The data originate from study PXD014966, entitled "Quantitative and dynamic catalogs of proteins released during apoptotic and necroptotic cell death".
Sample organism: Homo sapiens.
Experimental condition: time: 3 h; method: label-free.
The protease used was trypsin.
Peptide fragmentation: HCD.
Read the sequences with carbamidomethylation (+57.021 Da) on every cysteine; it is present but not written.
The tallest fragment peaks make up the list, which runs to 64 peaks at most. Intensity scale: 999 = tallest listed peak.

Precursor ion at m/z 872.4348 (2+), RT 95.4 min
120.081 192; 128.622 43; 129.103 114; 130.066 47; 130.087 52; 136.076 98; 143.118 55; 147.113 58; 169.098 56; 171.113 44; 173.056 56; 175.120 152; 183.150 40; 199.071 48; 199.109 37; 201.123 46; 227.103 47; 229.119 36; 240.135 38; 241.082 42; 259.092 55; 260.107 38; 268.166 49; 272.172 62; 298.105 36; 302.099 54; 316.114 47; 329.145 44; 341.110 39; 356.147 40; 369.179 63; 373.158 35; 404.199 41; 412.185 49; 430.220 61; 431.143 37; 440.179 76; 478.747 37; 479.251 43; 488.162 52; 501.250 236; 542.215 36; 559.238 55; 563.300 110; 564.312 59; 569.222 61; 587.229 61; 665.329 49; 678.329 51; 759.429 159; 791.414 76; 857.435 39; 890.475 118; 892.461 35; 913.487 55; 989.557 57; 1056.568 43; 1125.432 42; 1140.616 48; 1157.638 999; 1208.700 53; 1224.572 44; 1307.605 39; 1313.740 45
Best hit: GDEEGVPAVVIDMSGLR
Est. probability: 0.99
Formula: C73H122N20O27S | Calculated mass: 1742.8509 Da | Error: +2.4 ppm | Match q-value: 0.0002 | From protein: Plastin-2 (LCP1, P13796) | Species: Homo sapiens | Residues whose order the peaks leave open: G1-D2, P7-A8, M13-L16
Marked peaks:
120.081 192 none; 128.622 43 none; 129.103 114 none; 130.066 47 none; 130.087 52 none; 136.076 98 none; 143.118 55 int. AV-CO; 147.113 58 none; 169.098 56 int. PA; 171.113 44 int. AV; 173.056 56 b2; 175.120 152 y1; 183.150 40 none; 199.071 48 none; 199.109 37 none; 201.123 46 int. ID-CO; 227.103 47 none; 229.119 36 int. ID; 240.135 38 none; 241.082 42 int. EE-H2O; 259.092 55 int. EE; 260.107 38 none; 268.166 49 int. VPA; 272.172 62 none; 298.105 36 int. EEG-H2O; 302.099 54 b3; 316.114 47 int. EEG; 329.145 44 none; 341.110 39 none; 356.147 40 none; 369.179 63 none; 373.158 35 none; 404.199 41 none; 412.185 49 none; 430.220 61 none; 431.143 37 b4; 440.179 76 none; 478.747 37 none; 479.251 43 none; 488.162 52 b5; 501.250 236 none; 542.215 36 none; 559.238 55 a6; 563.300 110 y5; 564.312 59 none; 569.222 61 b6-H2O; 587.229 61 b6; 665.329 49 none; 678.329 51 y6; 759.429 159 none; 791.414 76 y7; 857.435 39 none; 890.475 118 y8; 892.461 35 none; 913.487 55 none; 989.557 57 y9; 1056.568 43 none; 1125.432 42 none; 1140.616 48 y11-NH3; 1157.638 999 y11; 1208.700 53 none; 1224.572 44 none; 1307.605 39 none; 1313.740 45 y13